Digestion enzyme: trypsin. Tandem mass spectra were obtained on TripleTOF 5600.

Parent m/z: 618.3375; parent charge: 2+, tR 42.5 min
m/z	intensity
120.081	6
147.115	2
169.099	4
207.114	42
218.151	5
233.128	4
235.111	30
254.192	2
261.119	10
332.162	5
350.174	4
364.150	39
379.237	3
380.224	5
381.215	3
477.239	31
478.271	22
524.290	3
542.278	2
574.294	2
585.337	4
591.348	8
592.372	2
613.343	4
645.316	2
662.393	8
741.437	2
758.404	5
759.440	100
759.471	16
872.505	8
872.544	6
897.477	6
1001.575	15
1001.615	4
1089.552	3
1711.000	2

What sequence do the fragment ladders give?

With a charge of 2+, the precursor at m/z 618.3375 amounts to 1234.660 Da as a neutral molecule.

Series: y; read from: C-terminus; start: water plus a proton (19.018):
y1 147.115: +128.097 = K
y2 218.151: +71.036 = A
y3 381.215: +163.064 = Y
y4 478.271: +97.056 = P
y5 591.348: +113.077 = L/I
y6 662.393: +71.045 = A
y7 759.440: +97.047 = P
y9 1001.575: +242.135 = maybe E + L/I, or K + N; order not shown
MH+ minus the last y ion: 234.09 = maybe A + Y, or F + S, or H + P; order not shown

b series (read from the N-terminus; start 1.007, a proton):
b2 235.111: +234.104 = maybe A + Y, or F + S, or H + P; order not shown
b3 364.150: +129.039 = E
b4 477.239: +113.089 = L/I
b5 574.294: +97.055 = P
b6 645.316: +71.022 = A
b7 758.404: +113.088 = L/I
b? 1089.552: +331.148 = an unread stretch
MH+ - H2O - last b ion: 128.11 = K

What the steps support is (234.104 Da)ELPALPYAK; they leave the rest open. Mass does not tell L from I, so L stands for either.

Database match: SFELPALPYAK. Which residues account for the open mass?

234.104: SF, 234.100 by calculation
Its calculated mass is 1234.660 Da, and the precursor gives 1234.660.

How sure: confident
Assigned peaks: immonium F 120.081 | y(1) 147.115 | int. PA 169.099 | a(2) 207.114 | y(2) 218.151 | b(2) 235.111 | int. PYA 332.162 | b(3) 364.150 | int. PALP 379.237 | y(7)++ 380.224 | y(3) 381.215 | b(4) 477.239 | y(4) 478.271 | b(5) 574.294 | y(5) 591.348 | b(6) 645.316 | y(6) 662.393 | b(7) 758.404 | y(7) 759.440 | y(9) 1001.575 | b(10) 1089.552